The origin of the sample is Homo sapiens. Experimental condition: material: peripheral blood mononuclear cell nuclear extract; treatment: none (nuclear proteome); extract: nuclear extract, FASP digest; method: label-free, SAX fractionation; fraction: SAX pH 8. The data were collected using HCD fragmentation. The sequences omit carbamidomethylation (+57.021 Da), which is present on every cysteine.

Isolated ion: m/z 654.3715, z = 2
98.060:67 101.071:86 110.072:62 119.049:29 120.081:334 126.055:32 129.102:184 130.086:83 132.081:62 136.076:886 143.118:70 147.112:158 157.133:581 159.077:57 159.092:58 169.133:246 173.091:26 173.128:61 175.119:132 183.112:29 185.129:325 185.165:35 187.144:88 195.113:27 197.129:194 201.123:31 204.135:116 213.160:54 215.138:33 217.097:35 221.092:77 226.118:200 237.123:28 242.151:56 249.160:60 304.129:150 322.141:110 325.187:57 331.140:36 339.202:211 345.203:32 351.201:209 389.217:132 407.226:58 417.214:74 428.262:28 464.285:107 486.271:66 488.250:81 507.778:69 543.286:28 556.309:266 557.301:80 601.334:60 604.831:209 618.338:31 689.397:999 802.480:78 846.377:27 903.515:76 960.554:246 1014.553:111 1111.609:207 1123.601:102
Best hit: ALYGTIPQIFGK (prob. 99%)
Theoretical neutral mass: 1306.7285 Da
Protein's organism: Homo sapiens
Measured neutral mass: 1306.728 Da
What each peak is: 147.112 [y1] | 204.135 [y2] | 351.201 [y3] | 464.285 [y4] | 689.397 [y6] | 345.203 [y6++] | 802.480 [y7] | 903.515 [y8] | 960.554 [y9] | 1123.601 [y10] | 185.129 [b2] | 129.102 [y1-H2O] | 130.086 [y1-NH3] | 488.250 [b5-H2O] | 601.334 [b6-H2O] | 157.133 [a2] | 159.077 [GT internal] | 187.144 [TI-CO internal] | 197.129 [TI-H2O internal] | 215.138 [TI internal] | 221.092 [YG internal] | 226.118 [PQ internal] | 242.151 [QI internal] | 304.129 [YGT-H2O internal] | 322.141 [YGT internal] | 339.202 [IPQ internal] | 389.217 [QIF internal] | 486.271 [PQIF internal] | 101.071 [Q immonium] | 120.081 [F immonium] | 136.076 [Y immonium]